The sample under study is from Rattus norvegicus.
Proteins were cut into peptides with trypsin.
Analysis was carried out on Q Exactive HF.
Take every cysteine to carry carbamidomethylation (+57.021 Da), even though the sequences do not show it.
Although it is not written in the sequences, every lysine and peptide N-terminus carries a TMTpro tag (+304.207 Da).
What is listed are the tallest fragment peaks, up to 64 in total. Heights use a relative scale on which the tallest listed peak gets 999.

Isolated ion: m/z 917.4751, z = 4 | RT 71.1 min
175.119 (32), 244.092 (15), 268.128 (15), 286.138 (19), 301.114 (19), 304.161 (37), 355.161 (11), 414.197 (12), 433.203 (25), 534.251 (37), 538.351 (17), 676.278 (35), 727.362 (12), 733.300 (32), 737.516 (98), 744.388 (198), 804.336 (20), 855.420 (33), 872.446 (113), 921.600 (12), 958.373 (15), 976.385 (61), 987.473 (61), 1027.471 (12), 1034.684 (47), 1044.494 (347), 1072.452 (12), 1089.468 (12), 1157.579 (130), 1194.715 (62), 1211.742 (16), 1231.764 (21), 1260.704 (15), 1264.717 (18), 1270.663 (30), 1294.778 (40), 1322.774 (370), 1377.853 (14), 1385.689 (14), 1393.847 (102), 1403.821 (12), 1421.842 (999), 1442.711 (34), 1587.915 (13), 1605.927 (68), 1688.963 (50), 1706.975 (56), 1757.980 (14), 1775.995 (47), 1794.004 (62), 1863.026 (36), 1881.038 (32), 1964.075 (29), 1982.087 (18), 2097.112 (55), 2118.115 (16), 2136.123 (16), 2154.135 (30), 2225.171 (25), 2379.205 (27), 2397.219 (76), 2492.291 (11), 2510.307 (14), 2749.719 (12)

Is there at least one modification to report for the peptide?
None to report.

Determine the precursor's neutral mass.
It is 3665.871 Da, since (m/z − 1.00728) × 4 gives that value.

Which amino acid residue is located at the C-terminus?
Arginine (R).

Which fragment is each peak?
y1 175.119, internal DQ 244.092, internal PST-H2O 268.128, internal PST 286.138, internal GDQ 301.114, y2 304.161, internal LGDQ 414.197, y3 433.203, y4 534.251, y6-NH3 727.362, b1 737.516, y6 744.388, y7-NH3 855.420, y7 872.446, b3 921.600, y8 987.473, y9-NH3 1027.471, b4 1034.684, y9 1044.494, y10 1157.579, b5 1194.715, y11 1270.663, a6 1294.778, b6 1322.774, y12 1385.689, a7 1393.847, b7-H2O 1403.821, b7 1421.842, y13 1442.711, b9-H2O 1587.915, b9 1605.927, b10-H2O 1688.963, b10 1706.975, b11-H2O 1775.995, b11 1794.004, b12-H2O 1863.026, b12 1881.038, b13-H2O 1964.075, b13 1982.087, b14 2097.112, b15-H2O 2136.123, b15 2154.135, b16 2225.171, b18-H2O 2379.205, b18 2397.219, b19-H2O 2492.291, b19 2510.307

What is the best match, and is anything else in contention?
KPSLCQVPSTSSTDGAGDLLGDQPLTEER
Confidence in the match: 99%

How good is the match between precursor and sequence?
The expected m/z is 917.4749, making the error +0.3 ppm.

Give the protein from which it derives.
Rho GTPase-activating protein 39 (Arhgap39, A6HSD4), residues 496 to 524.

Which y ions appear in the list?
y1, y2, y3, y4, y6, y7, y8, y9, y10, y11, y12 and y13.